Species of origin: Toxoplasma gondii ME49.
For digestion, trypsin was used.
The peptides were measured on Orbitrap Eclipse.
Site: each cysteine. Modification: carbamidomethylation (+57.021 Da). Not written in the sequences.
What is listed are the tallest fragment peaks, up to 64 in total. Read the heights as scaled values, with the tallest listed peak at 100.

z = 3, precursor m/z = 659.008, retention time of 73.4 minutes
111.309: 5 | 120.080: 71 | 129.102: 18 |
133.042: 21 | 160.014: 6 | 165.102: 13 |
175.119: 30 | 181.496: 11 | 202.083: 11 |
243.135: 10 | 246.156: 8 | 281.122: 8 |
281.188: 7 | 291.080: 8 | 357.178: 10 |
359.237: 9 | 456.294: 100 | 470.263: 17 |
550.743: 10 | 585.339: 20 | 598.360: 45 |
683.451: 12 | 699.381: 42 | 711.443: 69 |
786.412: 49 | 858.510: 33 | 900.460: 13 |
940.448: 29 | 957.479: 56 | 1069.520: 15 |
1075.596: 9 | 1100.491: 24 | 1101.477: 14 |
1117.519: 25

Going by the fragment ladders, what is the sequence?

The precursor, m/z 659.008 with charge state 3+, has neutral mass 1974.002 Da.

The y ladder begins at 19.018 (water plus a proton) and is read from the C-terminus:
y1 175.119: +156.101 = R
y2 246.156: +71.037 = A
y3 359.237: +113.081 = L/I
y4 456.294: +97.057 = P
y5 585.339: +129.045 = E
y6 699.381: +114.042 = N
y7 786.412: +87.031 = S
y8 900.460: +114.048 = N
y9 957.479: +57.019 = G
y10 1117.519: +160.040 = C(+57.02)
Step from the last y ion to MH+: 857.49 = an unresolved gap

The b ladder begins at 1.007 (a proton) and is read from the N-terminus:
b? 598.360: +597.353 = an unresolved gap
b? 711.443: +113.083 = L/I
b? 858.510: +147.067 = F

Putting the steps together: <gap 597.353>LFCGNSNEPLAR. This is not a full sequence. Leu and Ile weigh the same, so both are written L.

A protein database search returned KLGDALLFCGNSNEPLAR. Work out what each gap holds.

597.353 = KLGDAL (calculated 597.349)
Calculated mass 1973.999 Da; observed 1974.002 Da.

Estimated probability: 99%
Fragment annotation: 456.294 y4 | 120.080 imm. F | 711.443 b7 | 957.479 y9 | 786.412 y7 | 598.360 b6 | 699.381 y6 | 858.510 b8 | 175.119 y1 | 940.448 y9-NH3 | 1117.519 y10 | 1100.491 y10-NH3 | 133.042 imm. C(cam) | 585.339 y5 | 900.460 y8 | 683.451 a7 | 202.083 internal NS | 357.178 internal LGDA | 243.135 b5^2 | 550.743 y10-NH3^2 | 359.237 y3 | 246.156 y2